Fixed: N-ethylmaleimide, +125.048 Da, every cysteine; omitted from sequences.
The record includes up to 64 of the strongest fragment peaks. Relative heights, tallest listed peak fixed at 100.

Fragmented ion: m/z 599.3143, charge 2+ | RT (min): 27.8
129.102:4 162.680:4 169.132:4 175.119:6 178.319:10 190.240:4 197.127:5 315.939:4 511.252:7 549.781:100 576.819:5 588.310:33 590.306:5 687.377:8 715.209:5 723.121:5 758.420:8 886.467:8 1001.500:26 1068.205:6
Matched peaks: a2+ 169.132 | y1+ 175.119 | b2+ 197.127 | b6+ 511.252 | y12++ 549.781 | y6+ 588.310 | prec-H2O++ 590.306 | y7+ 687.377 | y8+ 758.420 | y10+ 886.467 | y11+ 1001.500
Rank 1: VPDGAAVPAGTSR
Certainty: confident, 99%
Also possible: -
PTMs: none; Molecular formula: C50H84N16O18; Calculated monoisotopic mass: 1196.6149 Da; Precursor error: -0.8 ppm; Explained intensity: 82%; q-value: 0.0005; Measured neutral mass: 1196.614 Da; Order not shown by the fragments: G4-A5, P8-S12

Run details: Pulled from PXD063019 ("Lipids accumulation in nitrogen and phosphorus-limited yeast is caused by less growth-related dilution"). The study's record names Yarrowia lipolytica and Rhodotorula toruloides. The sample: strain: IFO0880; material: cells; method: label-free data-dependent acquisition, Orbitrap Fusion Lumos. Peptides were generated by digestion with trypsin. The spectra were recorded with HCD fragmentation.